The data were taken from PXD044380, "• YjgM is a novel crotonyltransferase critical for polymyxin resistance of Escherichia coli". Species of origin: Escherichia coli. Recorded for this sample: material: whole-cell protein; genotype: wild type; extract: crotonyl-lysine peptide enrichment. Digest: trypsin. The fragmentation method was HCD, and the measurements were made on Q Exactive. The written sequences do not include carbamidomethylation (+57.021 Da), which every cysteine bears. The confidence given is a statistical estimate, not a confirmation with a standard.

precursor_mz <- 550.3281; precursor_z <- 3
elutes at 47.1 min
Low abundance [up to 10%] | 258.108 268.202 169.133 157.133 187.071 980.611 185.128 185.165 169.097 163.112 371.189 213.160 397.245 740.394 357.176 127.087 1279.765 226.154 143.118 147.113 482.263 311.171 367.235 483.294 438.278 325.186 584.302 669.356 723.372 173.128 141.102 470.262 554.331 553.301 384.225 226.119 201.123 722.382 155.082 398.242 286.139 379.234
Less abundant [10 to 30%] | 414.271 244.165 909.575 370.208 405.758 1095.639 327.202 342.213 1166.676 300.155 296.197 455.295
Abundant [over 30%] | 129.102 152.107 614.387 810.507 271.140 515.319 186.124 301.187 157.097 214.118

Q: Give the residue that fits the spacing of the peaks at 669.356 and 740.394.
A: It works out to 71.038, which fits alanine (A) (residue mass 71.037).

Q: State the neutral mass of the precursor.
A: 1647.962 Da. Working: subtract the proton mass 1.00728 from the m/z, then multiply by 3.

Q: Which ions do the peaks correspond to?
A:
147.11	y1+
244.17	y2+
301.19	y3+
414.27	y4+
515.32	y5+
614.39	y6+
810.51	y7+
405.76	y7++
909.58	y8+
455.30	y8++
980.61	y9+
1095.64	y10+
1166.68	y11+
1279.77	y12+
157.10	b2+
271.14	b3+
370.21	b4+
483.29	b5+
554.33	b6+
669.36	b7+
740.39	b8+
226.15	y2-H2O+
397.25	y4-NH3+
722.38	b8-H2O+
723.37	b8-NH3+
129.10	a2+
342.21	a4+
127.09	internal GP-CO
155.08	internal GP
157.13	internal LA-CO
173.13	internal VT-CO
185.13	internal LA
185.17	internal VL-CO
186.12	internal VN-CO
187.07	internal AD
201.12	internal VT
213.16	internal VL
214.12	internal VN
258.11	internal ADA
268.20	internal VK[Crotonyl]-CO
286.14	internal DAV
296.20	internal VK[Crotonyl]
300.16	internal LAD
327.20	internal NVL
357.18	internal ADAV
367.24	internal AVK[Crotonyl]
398.24	internal NVLA
482.26	internal DAVK[Crotonyl]

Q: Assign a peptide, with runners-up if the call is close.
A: GVNVLADAVK[Crotonyl]VTLGPK [99%]

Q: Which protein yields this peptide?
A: Chaperonin GroEL (groEL, P0A6F7), residues 19 to 34.

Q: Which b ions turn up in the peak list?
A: b2, b3, b4, b5, b6, b7 and b8.

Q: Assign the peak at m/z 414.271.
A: m/z 414.271 = y4+; the last 4 residues (LGPK), charge 1+.

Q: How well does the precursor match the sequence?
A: The theoretical m/z is 550.3259, which gives an error of +3.9 ppm.